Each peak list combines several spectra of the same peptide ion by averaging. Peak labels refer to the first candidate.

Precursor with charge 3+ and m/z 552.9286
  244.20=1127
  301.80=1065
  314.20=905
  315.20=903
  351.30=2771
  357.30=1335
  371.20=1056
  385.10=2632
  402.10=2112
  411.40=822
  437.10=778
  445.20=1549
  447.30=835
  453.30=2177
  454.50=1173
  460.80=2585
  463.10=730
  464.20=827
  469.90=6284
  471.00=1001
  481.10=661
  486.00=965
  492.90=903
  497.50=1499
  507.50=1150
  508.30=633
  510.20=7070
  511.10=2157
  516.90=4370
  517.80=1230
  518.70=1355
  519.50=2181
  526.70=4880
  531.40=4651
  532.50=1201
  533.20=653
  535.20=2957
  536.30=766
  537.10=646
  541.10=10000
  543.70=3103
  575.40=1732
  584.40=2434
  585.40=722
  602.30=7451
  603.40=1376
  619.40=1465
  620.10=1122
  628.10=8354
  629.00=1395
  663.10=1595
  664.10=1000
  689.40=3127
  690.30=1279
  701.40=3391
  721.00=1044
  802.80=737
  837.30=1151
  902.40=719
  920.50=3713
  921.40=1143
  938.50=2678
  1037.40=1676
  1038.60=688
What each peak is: 244.20 (y2) | 301.80 (y6(2+)) | 351.30 (y7(2+)) | 385.10 (b4-18 or y4-17) | 402.10 (y4 or y8(2+)) | 469.90 (b9-18(2+)) | 481.10 (y14(3+)) | 510.20 (y15(3+)) | 531.40 (y5) | 532.50 (y5 13C) | 584.40 (y11(2+) or y6-18) | 602.30 (y6) | 603.40 (y6 13C) | 628.10 (y12(2+) or b12(2+)) | 701.40 (y7) | 721.00 (y14(2+)) | 837.30 (b8-18)
Suggested sequence: ESDASEHVTVAESAPK, 0.99
Modifications: none
Chemical formula: C68H109N19O29
Species: Schizosaccharomyces pombe
Residues whose order the peaks leave open: D3-T9, E12-A14, P15-K16

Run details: Source species: Schizosaccharomyces pombe. MS/MS fragmentation: CID. MS2 resolution: low (0.5 m/z tolerance).